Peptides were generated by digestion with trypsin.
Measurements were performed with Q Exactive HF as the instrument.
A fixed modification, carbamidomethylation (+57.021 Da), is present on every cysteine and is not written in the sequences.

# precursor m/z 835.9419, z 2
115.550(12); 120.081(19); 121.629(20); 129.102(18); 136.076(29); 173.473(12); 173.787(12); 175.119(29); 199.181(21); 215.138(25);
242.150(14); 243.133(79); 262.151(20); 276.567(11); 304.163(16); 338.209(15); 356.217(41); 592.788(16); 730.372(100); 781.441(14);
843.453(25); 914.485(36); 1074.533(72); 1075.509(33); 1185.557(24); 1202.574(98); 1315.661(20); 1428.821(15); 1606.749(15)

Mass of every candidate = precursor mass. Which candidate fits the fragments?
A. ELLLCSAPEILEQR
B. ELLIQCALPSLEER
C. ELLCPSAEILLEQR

Choice B, ELLIQCALPSLEER. The matched b and y ions number 5 for A, 10 for B and 4 for C.

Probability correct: 0.99
Fragment annotation: 175.12 y1 | 215.14 a2 | 242.15 int IQ | 243.13 b2 | 304.16 y2 | 338.21 b3-H2O | 356.22 b3 | 592.79 y10-H2O^2+ | 730.37 y6 | 843.45 y7 | 914.49 y8 | 1074.53 y9 | 1185.56 y10-NH3 | 1202.57 y10 | 1315.66 y11